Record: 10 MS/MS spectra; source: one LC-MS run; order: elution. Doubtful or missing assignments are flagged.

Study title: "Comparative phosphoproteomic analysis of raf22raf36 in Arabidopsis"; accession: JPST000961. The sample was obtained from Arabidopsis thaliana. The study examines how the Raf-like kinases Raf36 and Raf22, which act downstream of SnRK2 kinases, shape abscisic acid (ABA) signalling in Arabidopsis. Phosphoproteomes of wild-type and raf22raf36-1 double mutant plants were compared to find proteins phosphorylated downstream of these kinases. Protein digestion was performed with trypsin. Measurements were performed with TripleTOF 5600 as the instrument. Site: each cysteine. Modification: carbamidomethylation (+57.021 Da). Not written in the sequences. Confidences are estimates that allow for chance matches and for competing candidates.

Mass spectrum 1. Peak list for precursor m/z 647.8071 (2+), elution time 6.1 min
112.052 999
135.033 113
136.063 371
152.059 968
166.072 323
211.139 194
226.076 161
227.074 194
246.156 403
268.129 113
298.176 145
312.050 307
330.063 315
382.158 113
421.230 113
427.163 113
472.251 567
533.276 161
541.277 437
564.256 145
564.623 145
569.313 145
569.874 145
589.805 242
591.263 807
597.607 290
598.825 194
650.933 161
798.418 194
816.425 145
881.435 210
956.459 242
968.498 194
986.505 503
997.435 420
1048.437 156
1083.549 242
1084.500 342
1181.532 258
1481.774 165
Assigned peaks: y11++ = 591.263 | y4+ = 472.251 | y5-H3PO4+ = 541.277 | y9+ = 997.435 | y2+ = 246.156 | y11-H3PO4+ = 1083.549 | y8-H3PO4+ = 798.418 | b3+ = 298.176
Candidate peptides:
1) IPSTGLSS(+79.97)PEAR (confidence 90%)
2) IPSTGLS(+79.97)SPEAR (confidence 5%)
Same sequence; the site is what is uncertain.

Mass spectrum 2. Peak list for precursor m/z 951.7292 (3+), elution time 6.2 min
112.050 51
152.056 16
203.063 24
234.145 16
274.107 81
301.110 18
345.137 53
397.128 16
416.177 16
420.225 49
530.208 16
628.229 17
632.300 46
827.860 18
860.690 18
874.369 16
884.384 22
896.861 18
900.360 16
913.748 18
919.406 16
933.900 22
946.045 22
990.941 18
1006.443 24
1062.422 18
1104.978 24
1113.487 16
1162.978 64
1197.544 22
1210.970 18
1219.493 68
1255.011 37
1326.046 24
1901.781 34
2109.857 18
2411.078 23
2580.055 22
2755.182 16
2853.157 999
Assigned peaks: prec+ = 2853.157 | b3+ = 274.107 | y21++ = 1219.493 | b4+ = 345.137 | y3+ = 420.225 | y5+ = 632.300 | y22++ = 1255.011 | b2+ = 203.063 | y18-H3PO4++ = 1006.443 | y19++ = 1104.978 | y24++ = 1326.046 | y22-H3PO4+ = 2411.078 | prec-NH3+++ = 946.045 | b18++ = 933.900 | y23+ = 2580.055 | y18+ = 2109.857 | b16++ = 827.860 | y23+++ = 860.690 | y15++ = 896.861 | y21-NH3++ = 1210.970 | b7-NH3+ = 628.229 | y2+ = 234.145 | b5+ = 416.177 | y20-H3PO4++ = 1113.487
Candidate peptides:
1) SDAAANDVETSGEHNRPDTSS(+79.97)PDWSK (confidence 75%)
2) SDAAANDVETSGEHNRPDTS(+79.97)SPDWSK (confidence 15%)
3) SDAAANDVETSGEHNRPDT(+79.97)SSPDWSK (confidence 10%)
Same sequence; the site is what is uncertain.

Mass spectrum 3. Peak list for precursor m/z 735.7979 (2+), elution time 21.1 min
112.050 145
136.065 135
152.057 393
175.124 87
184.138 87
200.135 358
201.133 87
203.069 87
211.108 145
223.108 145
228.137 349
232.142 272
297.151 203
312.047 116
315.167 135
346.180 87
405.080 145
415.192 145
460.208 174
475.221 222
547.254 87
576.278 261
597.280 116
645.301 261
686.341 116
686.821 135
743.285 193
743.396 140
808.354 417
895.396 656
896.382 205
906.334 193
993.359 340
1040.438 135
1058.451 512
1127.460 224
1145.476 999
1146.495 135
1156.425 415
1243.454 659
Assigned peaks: y11-H3PO4+ = 1145.476 | y11+ = 1243.454 | y9-H3PO4+ = 895.396 | y10-H3PO4+ = 1058.451 | y8-H3PO4+ = 808.354 | y10+ = 1156.425 | a2+ = 200.135 | b2+ = 228.137 | y9+ = 993.359 | y2+ = 232.142 | y6+ = 576.278 | y7-H3PO4+ = 645.301 | y5+ = 475.221 | b3-H2O+ = 297.151 | y7+ = 743.285 | y8+ = 906.334 | b2-NH3+ = 211.108 | b3+ = 315.167 | prec-H3PO4++ = 686.821 | b5-H2O+ = 547.254
Candidate peptides:
1) NLSYSYS(+79.97)TGADGR (confidence 95%)

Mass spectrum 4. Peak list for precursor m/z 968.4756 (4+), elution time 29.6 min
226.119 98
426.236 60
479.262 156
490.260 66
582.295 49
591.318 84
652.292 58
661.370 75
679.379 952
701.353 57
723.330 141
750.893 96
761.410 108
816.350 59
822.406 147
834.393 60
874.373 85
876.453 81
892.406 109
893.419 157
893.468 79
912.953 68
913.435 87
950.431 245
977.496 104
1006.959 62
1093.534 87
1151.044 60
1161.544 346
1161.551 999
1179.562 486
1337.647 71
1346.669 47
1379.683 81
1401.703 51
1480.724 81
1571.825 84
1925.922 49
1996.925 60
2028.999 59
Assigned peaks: nothing assigned
Candidate peptides: unknown

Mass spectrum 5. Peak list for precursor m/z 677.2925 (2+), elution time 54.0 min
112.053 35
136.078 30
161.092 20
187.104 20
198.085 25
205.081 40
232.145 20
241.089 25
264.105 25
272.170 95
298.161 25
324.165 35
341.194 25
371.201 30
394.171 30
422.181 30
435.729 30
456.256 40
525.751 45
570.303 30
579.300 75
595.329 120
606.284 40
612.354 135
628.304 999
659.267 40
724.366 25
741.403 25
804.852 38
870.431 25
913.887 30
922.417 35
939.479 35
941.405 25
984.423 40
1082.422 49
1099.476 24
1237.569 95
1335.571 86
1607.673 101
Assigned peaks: prec-H3PO4++ = 628.304 | y5+ = 612.354 | y5-NH3+ = 595.329 | y2+ = 272.170 | b9+ = 1082.422 | b9-H3PO4+ = 984.423 | y8-H3PO4+ = 939.479 | y6++ = 371.201 | y7++ = 435.729 | internal PSR = 341.194 | y6-NH3+ = 724.366 | y6+ = 741.403 | y7+ = 870.431 | a2+ = 161.092
Candidate peptides:
1) TSQS(+79.97)EEPSRPR (confidence 40%)
2) T(+79.97)SQSEEPSRPR (confidence 30%)
3) TS(+79.97)QSEEPSRPR (confidence 25%)
Same sequence; the site is what is uncertain.

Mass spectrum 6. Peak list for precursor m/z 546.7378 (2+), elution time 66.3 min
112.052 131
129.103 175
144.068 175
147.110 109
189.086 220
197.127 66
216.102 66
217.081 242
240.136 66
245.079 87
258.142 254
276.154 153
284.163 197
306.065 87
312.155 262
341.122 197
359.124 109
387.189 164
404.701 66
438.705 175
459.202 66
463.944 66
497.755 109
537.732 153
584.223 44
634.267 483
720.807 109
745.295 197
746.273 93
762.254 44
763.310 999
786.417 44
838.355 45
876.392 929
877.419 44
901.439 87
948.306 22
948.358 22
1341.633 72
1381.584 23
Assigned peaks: y6+ = 763.310 | y7+ = 876.392 | y5+ = 634.267 | b3-H2O+ = 312.155 | y2-H2O+ = 258.142 | b2+ = 217.081 | a2+ = 189.086 | y6-H2O+ = 745.295 | y1-H2O+ = 129.103 | y7++ = 438.705 | y3-H2O+ = 387.189 | y2+ = 276.154 | prec-H2O++ = 537.732 | y6-NH3+ = 746.273 | b4+ = 459.202
Candidate peptides:
1) DTLENDEEK (confidence 99%)

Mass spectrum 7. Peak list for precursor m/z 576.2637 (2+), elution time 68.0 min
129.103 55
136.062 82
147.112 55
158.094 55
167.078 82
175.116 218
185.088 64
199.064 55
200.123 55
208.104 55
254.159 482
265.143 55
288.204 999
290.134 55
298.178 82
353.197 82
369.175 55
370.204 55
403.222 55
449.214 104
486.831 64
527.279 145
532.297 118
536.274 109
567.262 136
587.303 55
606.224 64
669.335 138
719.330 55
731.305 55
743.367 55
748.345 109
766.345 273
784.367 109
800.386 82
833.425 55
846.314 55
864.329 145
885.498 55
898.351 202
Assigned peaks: y2+ = 288.204 | b2+ = 254.159 | b8-H3PO4+ = 766.345 | y1+ = 175.116 | y8+ = 898.351 | prec-H3PO4++ = 527.279 | b8+ = 864.329 | prec-H2O++ = 567.262 | y9-H3PO4++ = 449.214 | internal PS-H2O = 167.078 | y8-H3PO4+ = 800.386 | internal PS = 185.088 | y1-NH3+ = 158.094 | y3+ = 403.222 | y5+ = 587.303 | y7-H3PO4+ = 743.367 | b8-H2O+ = 846.314
Candidate peptides:
1) RPGSS(+79.97)PSDIR (confidence 75%)
2) RPGS(+79.97)SPSDIR (confidence 15%)
3) RPGSSPS(+79.97)DIR (confidence 5%)
Same sequence; the site is what is uncertain.

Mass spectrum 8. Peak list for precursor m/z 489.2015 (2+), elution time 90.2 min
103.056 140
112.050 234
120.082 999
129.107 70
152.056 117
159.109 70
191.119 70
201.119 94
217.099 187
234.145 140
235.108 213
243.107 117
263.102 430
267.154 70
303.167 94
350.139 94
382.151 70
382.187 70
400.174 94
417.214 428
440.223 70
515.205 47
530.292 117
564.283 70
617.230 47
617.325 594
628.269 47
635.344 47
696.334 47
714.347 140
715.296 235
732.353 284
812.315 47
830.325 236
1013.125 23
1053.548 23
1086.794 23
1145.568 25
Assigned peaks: immonium F = 120.082 | y6-H3PO4+ = 617.325 | b2+ = 263.102 | y4-H3PO4+ = 417.214 | y7-H3PO4+ = 732.353 | y7+ = 830.325 | y6+ = 715.296 | a2+ = 235.108 | y2+ = 234.145 | y5-H3PO4+ = 530.292 | y3-H3PO4+ = 303.167 | b3+ = 350.139 | y5+ = 628.269 | y7-H2O+ = 812.315
Candidate peptides:
1) FDSINS(+79.97)SK (confidence 90%)
2) FDSINSS(+79.97)K (confidence 5%)
Same sequence; the site is what is uncertain.

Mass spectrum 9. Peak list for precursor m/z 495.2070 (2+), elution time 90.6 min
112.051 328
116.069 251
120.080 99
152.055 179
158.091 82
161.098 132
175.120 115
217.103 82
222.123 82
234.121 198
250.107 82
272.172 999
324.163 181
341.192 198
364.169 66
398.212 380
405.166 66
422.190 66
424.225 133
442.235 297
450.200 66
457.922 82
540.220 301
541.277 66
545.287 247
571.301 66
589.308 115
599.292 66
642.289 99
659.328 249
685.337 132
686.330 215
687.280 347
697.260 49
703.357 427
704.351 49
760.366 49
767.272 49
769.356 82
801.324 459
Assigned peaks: y2+ = 272.172 | y6+ = 801.324 | y6-H3PO4+ = 703.357 | y5+ = 687.280 | y4+ = 540.220 | y4-H3PO4+ = 442.235 | y3-H3PO4+ = 341.192 | y1+ = 175.120 | y5-H3PO4+ = 589.308 | immonium F = 120.080 | y1-NH3+ = 158.091 | b4+ = 450.200
Candidate peptides:
1) STNFTS(+79.97)PR (confidence 98%)

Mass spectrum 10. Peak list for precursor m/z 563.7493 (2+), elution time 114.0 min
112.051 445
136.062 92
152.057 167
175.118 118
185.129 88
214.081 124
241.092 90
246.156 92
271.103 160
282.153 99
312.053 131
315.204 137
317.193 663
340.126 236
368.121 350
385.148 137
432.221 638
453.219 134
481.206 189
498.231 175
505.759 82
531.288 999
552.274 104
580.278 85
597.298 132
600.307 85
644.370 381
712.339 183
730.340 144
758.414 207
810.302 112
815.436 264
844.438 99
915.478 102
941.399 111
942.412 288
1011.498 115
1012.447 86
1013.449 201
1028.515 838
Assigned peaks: y5+ = 531.288 | y3+ = 317.193 | y4+ = 432.221 | y6+ = 644.370 | y8+ = 815.436 | y7+ = 758.414 | b6-H3PO4+ = 498.231 | b4-H3PO4+ = 271.103 | b5-H3PO4+ = 385.148 | b7-H3PO4+ = 597.298 | b3-H3PO4+ = 214.081 | y1+ = 175.118 | b8+ = 810.302 | y2+ = 246.156
Candidate peptides:
1) GSS(+79.97)GNLVDAAR (confidence 55%)
2) GS(+79.97)SGNLVDAAR (confidence 45%)
Same sequence; the site is what is uncertain.